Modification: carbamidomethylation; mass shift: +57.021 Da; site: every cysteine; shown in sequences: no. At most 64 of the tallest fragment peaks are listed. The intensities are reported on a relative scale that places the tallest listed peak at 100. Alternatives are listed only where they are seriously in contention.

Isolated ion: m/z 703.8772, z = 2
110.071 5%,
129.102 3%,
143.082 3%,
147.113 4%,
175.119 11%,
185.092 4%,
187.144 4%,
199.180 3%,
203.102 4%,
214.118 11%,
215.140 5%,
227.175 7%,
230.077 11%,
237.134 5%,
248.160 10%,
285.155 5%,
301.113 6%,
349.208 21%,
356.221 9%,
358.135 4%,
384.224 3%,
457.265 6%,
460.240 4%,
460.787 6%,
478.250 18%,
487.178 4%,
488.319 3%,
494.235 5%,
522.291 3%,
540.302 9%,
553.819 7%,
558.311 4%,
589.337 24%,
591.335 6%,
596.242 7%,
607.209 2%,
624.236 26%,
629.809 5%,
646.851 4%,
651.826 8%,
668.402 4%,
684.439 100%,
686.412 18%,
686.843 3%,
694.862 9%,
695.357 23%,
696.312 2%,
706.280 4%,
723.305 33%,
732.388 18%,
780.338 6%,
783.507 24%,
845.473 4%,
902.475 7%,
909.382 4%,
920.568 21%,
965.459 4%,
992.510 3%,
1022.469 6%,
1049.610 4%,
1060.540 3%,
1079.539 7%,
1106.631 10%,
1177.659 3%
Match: NDAGEHVPVTVLR [high, 99%]
Mods: none | Formula: C60H99N19O20 | Calculated monoisotopic mass: 1405.7314 Da | Error: +6.0 ppm | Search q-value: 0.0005 | Measured neutral mass: 1405.740 Da | Specificity: one end was not made by the enzyme
Peaks accounted for:
684.439 y(6)
723.305 b(7)
624.236 b(6)
589.337 y(11) 2+
783.507 y(7)
695.357 precursor-NH3 2+
920.568 y(8)
230.077 b(2)
175.119 y(1)
1106.631 y(10)
694.862 precursor-H2O 2+
596.242 a(6)
553.819 y(10) 2+
301.113 b(3)
460.787 y(8) 2+
110.071 immonium H
237.134 internal-HV
487.178 b(5)
358.135 b(4)
646.851 y(12) 2+
1049.610 y(9)
706.280 b(7)-NH3
488.319 y(4)
1177.659 y(11)
607.209 b(6)-NH3

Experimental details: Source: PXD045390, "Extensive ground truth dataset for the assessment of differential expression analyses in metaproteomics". The enzyme used for digestion was trypsin. Peptides were fragmented with HCD and the spectra were recorded on Orbitrap Exploris 480.